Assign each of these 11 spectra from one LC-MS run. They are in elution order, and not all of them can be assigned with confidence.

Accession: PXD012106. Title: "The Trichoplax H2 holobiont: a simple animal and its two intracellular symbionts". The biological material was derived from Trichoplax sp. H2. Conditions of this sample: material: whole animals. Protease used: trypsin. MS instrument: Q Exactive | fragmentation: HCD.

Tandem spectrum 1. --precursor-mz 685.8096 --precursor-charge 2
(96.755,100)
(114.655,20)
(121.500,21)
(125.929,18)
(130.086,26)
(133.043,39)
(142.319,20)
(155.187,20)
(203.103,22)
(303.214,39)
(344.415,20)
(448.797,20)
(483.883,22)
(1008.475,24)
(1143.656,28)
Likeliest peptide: TTC[Carbamidomethyl]NFNTNDRK 0.90
Precursor neutral mass: 1369.605 Da
Ions assigned:
| m/z | ion |
|---|---|
| 130.086 | y1-17 |
| 133.043 | immonium C(cam) |
| 203.103 | b2 |
| 303.214 | y2 |
| 1008.475 | y8 |

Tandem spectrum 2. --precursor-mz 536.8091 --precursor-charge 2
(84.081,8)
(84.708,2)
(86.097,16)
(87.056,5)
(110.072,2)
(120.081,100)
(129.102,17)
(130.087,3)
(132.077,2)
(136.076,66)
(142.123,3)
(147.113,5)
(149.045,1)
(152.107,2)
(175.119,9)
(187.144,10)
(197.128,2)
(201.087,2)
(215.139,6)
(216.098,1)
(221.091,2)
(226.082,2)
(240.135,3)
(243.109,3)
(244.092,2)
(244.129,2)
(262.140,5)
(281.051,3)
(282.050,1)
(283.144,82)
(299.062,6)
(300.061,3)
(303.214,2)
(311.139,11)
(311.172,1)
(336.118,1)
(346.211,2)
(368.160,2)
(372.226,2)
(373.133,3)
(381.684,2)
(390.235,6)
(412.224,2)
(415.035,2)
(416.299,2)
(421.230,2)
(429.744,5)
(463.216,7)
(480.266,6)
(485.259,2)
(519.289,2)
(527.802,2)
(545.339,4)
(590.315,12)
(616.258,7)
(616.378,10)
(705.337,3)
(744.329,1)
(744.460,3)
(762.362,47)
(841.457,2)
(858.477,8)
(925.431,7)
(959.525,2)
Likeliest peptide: LTNQAELKR 0.99
Precursor neutral mass: 1071.604 Da
Ions assigned:
| m/z | ion |
|---|---|
| 84.081 | immonium K-17 |
| 86.097 | immonium L/I |
| 87.056 | immonium N |
| 175.119 | y1 |
| 187.144 | a2 |
| 197.128 | b2-18 |
| 215.139 | b2 |
| 303.214 | y2 |
| 311.172 | b3-18 |
| 416.299 | y3 |
| 421.230 | y7-17^2 |
| 429.744 | y7^2 |
| 480.266 | y8^2 |
| 527.802 | precursor-18^2 |
| 545.339 | y4 |
| 616.378 | y5 |
| 841.457 | y7-17 |
| 858.477 | y7 |
| 959.525 | y8 |
Another precursor seems to contribute: FYGDAEKDK (2+), giving y1 147.113, y2 262.140, b2 311.139, b3 368.160, y3 390.235, y5 590.315, y6 705.337, y7 762.362, y8 925.431

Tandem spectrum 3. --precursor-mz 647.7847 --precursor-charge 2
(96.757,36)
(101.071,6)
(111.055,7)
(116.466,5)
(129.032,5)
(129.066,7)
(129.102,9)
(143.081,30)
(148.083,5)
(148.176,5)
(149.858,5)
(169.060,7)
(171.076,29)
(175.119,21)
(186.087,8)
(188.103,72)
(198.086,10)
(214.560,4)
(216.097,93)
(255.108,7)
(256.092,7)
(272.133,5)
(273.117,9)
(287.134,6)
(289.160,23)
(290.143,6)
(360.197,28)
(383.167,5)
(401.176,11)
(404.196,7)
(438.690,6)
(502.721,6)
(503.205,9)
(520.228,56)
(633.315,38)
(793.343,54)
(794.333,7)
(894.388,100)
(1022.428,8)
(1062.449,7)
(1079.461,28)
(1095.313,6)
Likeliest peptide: NTGQTC[Carbamidomethyl]IC[Carbamidomethyl]ANR 0.99
Precursor neutral mass: 1293.555 Da
Ions assigned:
| m/z | ion |
|---|---|
| 101.071 | immonium Q |
| 175.119 | y1 |
| 186.087 | internal GQ |
| 188.103 | a2 |
| 198.086 | b2-18 |
| 216.097 | b2 |
| 255.108 | b3-18 |
| 256.092 | b3-17 |
| 272.133 | y2-17 |
| 273.117 | b3 |
| 287.134 | internal TGQ |
| 289.160 | y2 |
| 360.197 | y3 |
| 383.167 | b4-18 |
| 401.176 | b4 |
| 438.690 | y7-18^2 |
| 502.721 | y8-18^2 |
| 503.205 | y4-17 |
| 520.228 | y4 |
| 633.315 | y5 |
| 793.343 | y6 |
| 894.388 | y7 |
| 1062.449 | y9-17 |
| 1079.461 | y9 |

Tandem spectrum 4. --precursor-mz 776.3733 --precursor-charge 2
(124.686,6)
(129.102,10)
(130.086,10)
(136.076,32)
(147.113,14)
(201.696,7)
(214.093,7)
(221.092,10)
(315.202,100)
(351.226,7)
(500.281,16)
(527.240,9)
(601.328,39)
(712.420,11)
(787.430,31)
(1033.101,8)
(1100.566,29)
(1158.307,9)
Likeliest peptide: YGSGSGQQSVTGQPAK 0.90
Precursor neutral mass: 1550.732 Da
Ions assigned:
| m/z | ion |
|---|---|
| 129.102 | y1-18 |
| 130.086 | y1-17 |
| 136.076 | immonium Y |
| 147.113 | y1 |
| 221.092 | b2 |
| 315.202 | y3 |
| 500.281 | y5 |
| 601.328 | y6 |
| 787.430 | y8 |
| 1100.566 | y11 |

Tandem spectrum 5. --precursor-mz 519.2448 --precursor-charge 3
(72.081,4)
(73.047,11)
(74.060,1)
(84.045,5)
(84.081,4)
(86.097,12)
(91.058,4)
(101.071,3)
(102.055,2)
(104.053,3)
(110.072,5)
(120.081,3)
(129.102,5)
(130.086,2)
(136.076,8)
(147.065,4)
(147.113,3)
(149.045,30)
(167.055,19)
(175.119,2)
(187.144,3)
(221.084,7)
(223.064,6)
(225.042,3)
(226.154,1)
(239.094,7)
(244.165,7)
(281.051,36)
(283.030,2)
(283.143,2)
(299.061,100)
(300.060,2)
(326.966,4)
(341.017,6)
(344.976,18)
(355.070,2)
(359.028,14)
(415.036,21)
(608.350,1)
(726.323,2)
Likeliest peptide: QDGNTSDMVHNIPK 0.60
Precursor neutral mass: 1554.713 Da
Ions assigned:
| m/z | ion |
|---|---|
| 72.081 | immonium V |
| 74.060 | y1^2 |
| 84.045 | immonium Q-17 |
| 84.081 | immonium K-17 |
| 86.097 | immonium L/I |
| 101.071 | a1 |
| 104.053 | immonium M |
| 110.072 | immonium H |
| 129.102 | y1-18 |
| 130.086 | y1-17 |
| 147.113 | y1 |
| 226.154 | y2-18 |
| 244.165 | y2 |
| 608.350 | y5 |

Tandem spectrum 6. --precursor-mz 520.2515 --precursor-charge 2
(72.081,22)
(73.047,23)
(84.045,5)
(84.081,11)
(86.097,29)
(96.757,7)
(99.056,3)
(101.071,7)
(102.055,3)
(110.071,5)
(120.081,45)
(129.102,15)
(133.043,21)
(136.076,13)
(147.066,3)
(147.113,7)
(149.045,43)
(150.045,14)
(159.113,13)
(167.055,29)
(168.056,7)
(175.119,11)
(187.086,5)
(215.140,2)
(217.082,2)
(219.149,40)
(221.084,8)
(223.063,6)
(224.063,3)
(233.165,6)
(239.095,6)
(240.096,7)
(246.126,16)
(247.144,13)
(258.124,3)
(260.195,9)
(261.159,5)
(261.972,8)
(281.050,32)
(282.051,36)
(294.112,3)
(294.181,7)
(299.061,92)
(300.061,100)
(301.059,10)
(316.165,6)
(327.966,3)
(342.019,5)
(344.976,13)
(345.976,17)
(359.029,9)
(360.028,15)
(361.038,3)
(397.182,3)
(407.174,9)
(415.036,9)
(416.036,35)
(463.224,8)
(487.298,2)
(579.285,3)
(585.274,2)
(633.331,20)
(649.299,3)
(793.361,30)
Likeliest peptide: FVC[Carbamidomethyl]LGGSSGR 0.90
Precursor neutral mass: 1038.488 Da
Ions assigned:
| m/z | ion |
|---|---|
| 72.081 | immonium V |
| 86.097 | immonium L/I |
| 120.081 | immonium F |
| 133.043 | immonium C(cam) |
| 175.119 | y1 |
| 219.149 | a2 |
| 247.144 | b2 |
| 397.182 | y8^2 |
| 407.174 | b3 |
| 463.224 | y5 |
| 633.331 | y7 |
| 793.361 | y8 |

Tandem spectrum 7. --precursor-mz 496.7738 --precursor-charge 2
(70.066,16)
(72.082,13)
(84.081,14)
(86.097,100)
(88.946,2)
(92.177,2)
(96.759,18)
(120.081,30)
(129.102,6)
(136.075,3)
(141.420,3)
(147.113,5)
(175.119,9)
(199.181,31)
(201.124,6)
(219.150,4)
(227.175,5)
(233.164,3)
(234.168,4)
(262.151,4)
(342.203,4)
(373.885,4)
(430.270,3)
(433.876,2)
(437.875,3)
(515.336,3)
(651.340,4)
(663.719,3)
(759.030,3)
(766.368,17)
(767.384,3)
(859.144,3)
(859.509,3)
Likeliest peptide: LLDFLESR 0.95
Precursor neutral mass: 991.533 Da
Ions assigned:
| m/z | ion |
|---|---|
| 86.097 | immonium L/I |
| 120.081 | immonium F |
| 175.119 | y1 |
| 199.181 | a2 |
| 227.175 | b2 |
| 262.151 | y2 |
| 342.203 | b3 |
| 651.340 | y5 |
| 766.368 | y6 |

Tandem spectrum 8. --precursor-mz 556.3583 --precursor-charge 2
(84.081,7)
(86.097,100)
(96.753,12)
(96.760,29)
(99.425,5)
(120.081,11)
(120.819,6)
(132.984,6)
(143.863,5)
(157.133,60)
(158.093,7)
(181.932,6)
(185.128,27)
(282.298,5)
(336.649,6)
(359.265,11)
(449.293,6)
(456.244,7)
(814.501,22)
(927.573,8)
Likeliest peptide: ALLDQLVVLK 0.90
Precursor neutral mass: 1110.702 Da
Ions assigned:
| m/z | ion |
|---|---|
| 84.081 | immonium K-17 |
| 86.097 | immonium L/I |
| 157.133 | a2 |
| 185.128 | b2 |
| 359.265 | y3 |
| 456.244 | internal DQLV |
| 814.501 | y7 |
| 927.573 | y8 |

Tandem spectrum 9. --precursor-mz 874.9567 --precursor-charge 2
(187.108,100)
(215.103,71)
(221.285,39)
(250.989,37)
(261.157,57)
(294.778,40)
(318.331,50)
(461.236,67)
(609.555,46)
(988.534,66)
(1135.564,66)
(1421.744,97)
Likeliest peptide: DVLGTGAFSEVVLAENK 0.90
Precursor neutral mass: 1747.899 Da
Ions assigned:
| m/z | ion |
|---|---|
| 187.108 | a2 |
| 215.103 | b2 |
| 261.157 | y2 |
| 461.236 | y4 |
| 988.534 | y9 |
| 1421.744 | y14 |

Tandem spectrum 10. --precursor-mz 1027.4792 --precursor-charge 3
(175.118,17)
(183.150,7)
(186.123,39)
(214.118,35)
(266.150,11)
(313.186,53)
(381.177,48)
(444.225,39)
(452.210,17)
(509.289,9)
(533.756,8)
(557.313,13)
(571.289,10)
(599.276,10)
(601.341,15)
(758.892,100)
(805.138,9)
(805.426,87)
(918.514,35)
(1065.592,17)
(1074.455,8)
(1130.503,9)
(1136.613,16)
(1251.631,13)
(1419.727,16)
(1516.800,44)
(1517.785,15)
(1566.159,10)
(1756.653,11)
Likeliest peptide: NVVMIGDGATDMEAC[Carbamidomethyl]PPADAFIGFGGNVVR 0.90
Precursor neutral mass: 3079.416 Da
Ions assigned:
| m/z | ion |
|---|---|
| 175.118 | y1 |
| 186.123 | a2 |
| 214.118 | b2 |
| 266.150 | internal PPA |
| 313.186 | b3 |
| 381.177 | internal PPAD |
| 444.225 | b4 |
| 452.210 | internal PPADA |
| 557.313 | b5 |
| 599.276 | internal PPADAF |
| 601.341 | y6 |
| 758.892 | y15^2 |
| 805.426 | y8 |
| 918.514 | y9 |
| 1065.592 | y10 |
| 1136.613 | y11 |
| 1251.631 | y12 |
| 1419.727 | y14 |
| 1516.800 | y15 |

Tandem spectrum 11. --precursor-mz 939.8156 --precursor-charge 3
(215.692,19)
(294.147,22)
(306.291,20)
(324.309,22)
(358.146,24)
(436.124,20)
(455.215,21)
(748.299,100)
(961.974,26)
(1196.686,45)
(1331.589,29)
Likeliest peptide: [Gln->pyro-Glu]-QM[Oxidation]VDQFLTEALFQAPVDELAIQLAK 0.60
Precursor neutral mass: 2816.425 Da
Ions assigned:
| m/z | ion |
|---|---|
| 294.147 | b3-64 |
| 358.146 | b3 |
| 748.299 | b6 |
| 1196.686 | y11 |